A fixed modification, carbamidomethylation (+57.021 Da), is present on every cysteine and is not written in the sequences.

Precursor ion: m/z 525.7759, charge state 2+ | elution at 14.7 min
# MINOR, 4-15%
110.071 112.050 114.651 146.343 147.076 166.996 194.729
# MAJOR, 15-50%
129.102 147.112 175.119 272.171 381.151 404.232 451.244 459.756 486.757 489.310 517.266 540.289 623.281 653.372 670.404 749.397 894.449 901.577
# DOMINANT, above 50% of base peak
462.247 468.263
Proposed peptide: DQHIERPR
Assignment confidence: 99%
Other possibilities: none found
Modified residues: none
Elemental formula: C43H71N17O14
Monoisotopic mass: 1049.5366 Da
Mass error: +0.6 ppm
Share of listed intensity explained: 49%
Backbone bonds with an ion: 6 of 7
From protein: DEAD-box ATP-dependent RNA helicase 52 (RH52, Q9M2F9)
Position in protein: 211-218
Order not shown by the fragments: I4-E5
Peaks accounted for:
110.07 → imm. H
175.12 → y1
272.17 → y2
381.15 → b3
404.23 → y6^2+
468.26 → y7^2+
517.27 → precursor-17^2+
540.29 → y4-17
623.28 → b5
653.37 → y5-17
670.40 → y5

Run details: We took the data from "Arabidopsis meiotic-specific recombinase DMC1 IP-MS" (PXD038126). Taxon: Arabidopsis thaliana. Sample conditions: treatment: anti-FLAG immunoprecipitation. Proteolysis was carried out with trypsin. Peptides were fragmented with HCD and the spectra were recorded on Orbitrap Fusion Lumos.